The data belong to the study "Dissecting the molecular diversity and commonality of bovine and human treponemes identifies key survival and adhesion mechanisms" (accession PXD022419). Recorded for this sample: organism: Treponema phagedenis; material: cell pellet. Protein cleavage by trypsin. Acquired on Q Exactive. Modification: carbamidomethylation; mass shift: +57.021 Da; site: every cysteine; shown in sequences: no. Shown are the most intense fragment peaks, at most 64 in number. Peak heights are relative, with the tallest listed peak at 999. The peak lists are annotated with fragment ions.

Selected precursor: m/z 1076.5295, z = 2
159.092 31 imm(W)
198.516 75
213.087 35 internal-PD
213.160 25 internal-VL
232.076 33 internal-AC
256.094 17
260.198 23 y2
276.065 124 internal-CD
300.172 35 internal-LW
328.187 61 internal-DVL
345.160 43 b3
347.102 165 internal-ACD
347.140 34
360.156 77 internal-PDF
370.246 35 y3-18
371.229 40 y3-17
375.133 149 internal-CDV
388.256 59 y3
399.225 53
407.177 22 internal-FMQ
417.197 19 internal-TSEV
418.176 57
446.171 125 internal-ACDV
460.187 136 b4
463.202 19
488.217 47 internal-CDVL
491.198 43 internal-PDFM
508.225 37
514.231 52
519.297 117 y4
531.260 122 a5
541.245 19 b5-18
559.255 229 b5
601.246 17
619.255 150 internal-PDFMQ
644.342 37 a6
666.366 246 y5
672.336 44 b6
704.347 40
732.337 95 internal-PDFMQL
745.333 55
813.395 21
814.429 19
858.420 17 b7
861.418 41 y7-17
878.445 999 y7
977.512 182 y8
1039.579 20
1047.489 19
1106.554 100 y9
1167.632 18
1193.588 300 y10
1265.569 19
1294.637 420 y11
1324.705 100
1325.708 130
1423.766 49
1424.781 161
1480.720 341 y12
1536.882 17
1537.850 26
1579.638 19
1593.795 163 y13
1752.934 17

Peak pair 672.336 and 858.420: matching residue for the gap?
gap=186.084; residue=tryptophan (W); residue mass=186.079

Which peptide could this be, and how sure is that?
IACDVLWTSEVPDFMQLK
Confidence: 0.99
Also possible: none

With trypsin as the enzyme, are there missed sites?
No missed sites.

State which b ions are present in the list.
b3, b4, b5, b6 and b7.

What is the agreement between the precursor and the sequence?
The calculated m/z comes out at 1076.5263, for an error of +3.0 ppm.

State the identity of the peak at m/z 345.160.
Assignment for m/z 345.160: b3, i.e. the first 3 residues (IAC), charge 1+.